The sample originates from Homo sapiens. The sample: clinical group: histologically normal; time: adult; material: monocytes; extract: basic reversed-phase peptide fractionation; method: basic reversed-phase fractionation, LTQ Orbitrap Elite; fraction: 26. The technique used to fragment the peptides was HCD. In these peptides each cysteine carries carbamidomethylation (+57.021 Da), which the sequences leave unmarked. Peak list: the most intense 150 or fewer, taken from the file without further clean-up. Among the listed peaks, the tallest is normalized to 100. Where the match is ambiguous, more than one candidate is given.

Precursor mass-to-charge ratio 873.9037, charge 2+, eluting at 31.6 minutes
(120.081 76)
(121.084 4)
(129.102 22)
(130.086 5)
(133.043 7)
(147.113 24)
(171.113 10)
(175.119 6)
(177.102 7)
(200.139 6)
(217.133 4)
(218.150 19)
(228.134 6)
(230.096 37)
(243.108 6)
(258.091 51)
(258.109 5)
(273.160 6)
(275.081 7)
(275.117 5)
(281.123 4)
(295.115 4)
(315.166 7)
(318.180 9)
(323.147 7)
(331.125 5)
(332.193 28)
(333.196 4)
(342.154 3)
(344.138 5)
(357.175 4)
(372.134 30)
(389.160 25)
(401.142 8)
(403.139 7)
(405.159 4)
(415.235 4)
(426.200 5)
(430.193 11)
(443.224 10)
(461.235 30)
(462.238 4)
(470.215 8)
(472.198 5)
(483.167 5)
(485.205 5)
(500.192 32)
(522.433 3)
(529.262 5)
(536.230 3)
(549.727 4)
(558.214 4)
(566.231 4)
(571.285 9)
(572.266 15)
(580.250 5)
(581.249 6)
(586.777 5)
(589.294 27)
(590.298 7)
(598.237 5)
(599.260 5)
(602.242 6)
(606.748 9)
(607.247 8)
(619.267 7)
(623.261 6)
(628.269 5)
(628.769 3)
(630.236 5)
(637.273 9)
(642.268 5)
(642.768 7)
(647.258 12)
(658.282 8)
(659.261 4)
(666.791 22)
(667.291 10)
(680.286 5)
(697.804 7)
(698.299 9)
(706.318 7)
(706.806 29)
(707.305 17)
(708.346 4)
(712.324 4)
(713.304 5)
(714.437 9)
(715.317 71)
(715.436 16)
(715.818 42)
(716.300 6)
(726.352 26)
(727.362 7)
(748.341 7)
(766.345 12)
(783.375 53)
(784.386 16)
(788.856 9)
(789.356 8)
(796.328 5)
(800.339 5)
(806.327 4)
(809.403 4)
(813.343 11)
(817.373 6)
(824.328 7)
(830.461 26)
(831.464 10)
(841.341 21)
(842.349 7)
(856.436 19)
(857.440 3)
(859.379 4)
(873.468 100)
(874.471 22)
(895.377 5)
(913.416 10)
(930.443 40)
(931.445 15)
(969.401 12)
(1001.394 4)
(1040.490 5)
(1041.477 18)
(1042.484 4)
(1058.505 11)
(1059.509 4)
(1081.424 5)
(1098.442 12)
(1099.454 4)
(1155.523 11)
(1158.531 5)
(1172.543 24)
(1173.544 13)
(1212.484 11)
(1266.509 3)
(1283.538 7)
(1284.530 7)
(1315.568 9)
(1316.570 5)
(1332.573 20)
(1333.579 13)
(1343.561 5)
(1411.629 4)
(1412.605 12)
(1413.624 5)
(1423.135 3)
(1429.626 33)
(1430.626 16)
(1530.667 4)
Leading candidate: LGFPCNQFGHQENAK
Confidence in the match: almost certain, 99%
PTMs: only the fixed ones; Molecular formula: C76H111N23O23S; Calculated monoisotopic mass: 1745.7944 Da; Precursor error: -0.9 ppm; Matched intensity: 63%; Backbone bonds with an ion: 13 of 14; Protein: Glutathione peroxidase 1 (GPX1, P07203); Organism: Homo sapiens; Measured neutral mass: 1745.793 Da
Interpreted peaks:
immonium F 120.081
y12^2+ 715.317
y7 783.375
PC internal 258.091
y12^2+ isotope 715.818
y8 930.443
PC-CO internal 230.096
y12 1429.626
PCNQ internal 500.192
y4 461.235
PCN internal 372.134
y12-NH3^2+ 706.806
y3 332.193
y5 589.294
y6 726.352
y10 1172.543
y1 147.113
y11^2+ 666.791
y1-H2O 129.102
y11 1332.573
y2 218.150
y9-NH3 1041.477
y12-NH3^2+ isotope 707.305
y12 isotope 1430.626
y5-NH3 572.266
y8 isotope 931.445
y11 isotope 1333.579
y10 isotope 1173.544
y7-NH3 766.345
y12-NH3 1412.605
PCNQF internal 647.258
y9 1058.505
y10-NH3 1155.523
y11^2+ isotope 667.291
b2 171.113
y8-NH3 913.416
y4-H2O 443.224
y13^2+ 788.856
b3 318.180
y5-H2O 571.285
y11-NH3^2+ 658.282
y13^2+ isotope 789.356
QFGH internal 470.215
GHQ internal 323.147
y3-NH3 315.166
CN internal 275.081
y12-H2O^2+ 706.318
immonium C(cam) 133.043
CNQ internal 403.139
y6 isotope 727.362
y5 isotope 590.298
NQ internal 243.108
b7 817.373
y2-H2O 200.139
QE internal 258.109
y10^2+ 586.777
y9-H2O 1040.490
y1-NH3 130.086
b7-NH3 800.339
y6-H2O 708.346
b4 415.235
y4 isotope 462.238
y12-H2O 1411.629
y3 isotope 333.196
y9 isotope 1059.509
FPC internal 405.159
y9-NH3 isotope 1042.484
immonium F isotope 121.084
FGH internal 342.154